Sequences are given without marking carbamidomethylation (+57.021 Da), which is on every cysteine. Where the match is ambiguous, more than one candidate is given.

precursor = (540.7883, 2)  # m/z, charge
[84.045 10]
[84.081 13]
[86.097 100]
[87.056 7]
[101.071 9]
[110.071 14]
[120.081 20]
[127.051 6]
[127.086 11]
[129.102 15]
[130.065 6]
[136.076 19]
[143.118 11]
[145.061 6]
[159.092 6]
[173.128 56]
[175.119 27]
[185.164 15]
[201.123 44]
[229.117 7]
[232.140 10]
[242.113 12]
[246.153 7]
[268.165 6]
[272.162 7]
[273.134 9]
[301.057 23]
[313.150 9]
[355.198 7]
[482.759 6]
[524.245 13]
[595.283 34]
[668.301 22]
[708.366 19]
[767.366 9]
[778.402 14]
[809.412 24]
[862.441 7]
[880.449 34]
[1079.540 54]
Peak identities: 175.119 y_1 | 232.140 y_2 | 524.245 y_4 | 595.283 y_5 | 708.366 y_6 | 809.412 y_7 | 880.449 y_8 | 201.123 b_2 | 272.162 b_3 | 862.441 y_8-H2O | 355.198 b_4-H2O | 173.128 a_2 | 84.045 imm. E-H2O | 86.097 imm. L/I | 136.076 imm. Y
Possible identities:
#1 SLATLAYEGR, probability 99%
Monoisotopic mass: 1079.5611 Da
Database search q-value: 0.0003
Observed mass: 1079.562 Da
Stretches of unproven order: S1-L2, Y7-E8

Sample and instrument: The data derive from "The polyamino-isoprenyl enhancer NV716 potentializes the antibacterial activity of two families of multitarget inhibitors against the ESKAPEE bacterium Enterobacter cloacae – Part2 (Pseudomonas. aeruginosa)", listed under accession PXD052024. The sample comes from Pseudomonas aeruginosa BWHPSA046. The digest was prepared with trypsin. The peptides were measured on Q Exactive Plus. Fragments with a clear isotope pattern were recalculated as singly charged ions.